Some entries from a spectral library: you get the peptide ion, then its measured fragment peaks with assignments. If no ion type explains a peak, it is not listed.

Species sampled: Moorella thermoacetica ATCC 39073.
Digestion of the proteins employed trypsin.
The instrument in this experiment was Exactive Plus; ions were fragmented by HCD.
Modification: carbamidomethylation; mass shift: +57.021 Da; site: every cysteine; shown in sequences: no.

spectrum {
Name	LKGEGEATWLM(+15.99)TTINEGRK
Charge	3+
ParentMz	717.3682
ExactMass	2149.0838
Ion m/z	INTENSITY	ion
159.0913	73	immonium W
187.0712	15	int GE
242.1857	35	b2
288.1346	11	int TW
360.2342	31	y3
459.7528	10	y8++
489.2768	18	y4
533.2702	14	y9++
589.8115	13	y10++
603.3194	79	y5
614.3104	12	b6
679.6725	14	y18+++
733.3781	11	y12++
768.3891	13	b8-H2O
786.3980	29	b8
817.4507	63	y7
861.9259	15	y15++
901.4734	12	y8-NH3
918.4985	100	y8
922.9590	31	y17-CH4SO++
945.9529	13	y17-H2O++
954.4680	11	b9-H2O
954.9570	60	y17++
972.4759	47	b9
1001.5350	55	y9-CH4SO
1047.5247	10	y9-H2O
1065.5338	56	y9
1085.5618	20	b10
1114.6201	22	y10-CH4SO
1178.6161	26	y10
1364.6930	11	y11
}
Posterior probability: 0.99

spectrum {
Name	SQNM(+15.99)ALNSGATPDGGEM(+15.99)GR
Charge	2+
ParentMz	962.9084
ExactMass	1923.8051
Ion m/z	INTENSITY	ion
175.1188	5	y1
216.0967	18	b2
232.1402	3	y2
262.0859	18	int NM(+15.99)
330.1419	15	b3
333.1227	15	int NM(+15.99)A
379.1765	4	y3
446.2074	12	int NM(+15.99)AL
477.1742	11	b4
484.2165	5	b5-CH4SO
530.2003	3	b5-H2O
531.1903	5	b5-NH3
548.2125	17	b5
558.2634	31	y6-CH4SO
565.2413	9	y5
597.2948	9	b6-CH4SO
622.2609	53	y6
633.3015	3	a6
644.2749	5	b6-NH3
661.2935	11	b6
673.2885	11	y7-CH4SO
737.2866	22	y7
758.3154	5	b7-NH3
770.3418	41	y8-CH4SO
816.3248	5	y8-H2O
817.3233	5	y8-NH3
834.3405	100	y8
871.3944	3	y9-CH4SO
935.3892	13	y9
999.4498	10	y11-CH4SO
1006.4272	8	y10
1063.4541	23	y11
1074.4501	4	b11-NH3
1086.4869	9	y12-CH4SO
1132.4705	4	y12-H2O
1150.4785	24	y12
1200.5178	21	y13-CH4SO
1247.4955	5	y13-NH3
1264.5101	27	y13
1377.6083	13	y14
1448.6407	5	y15
}
Posterior probability: 0.99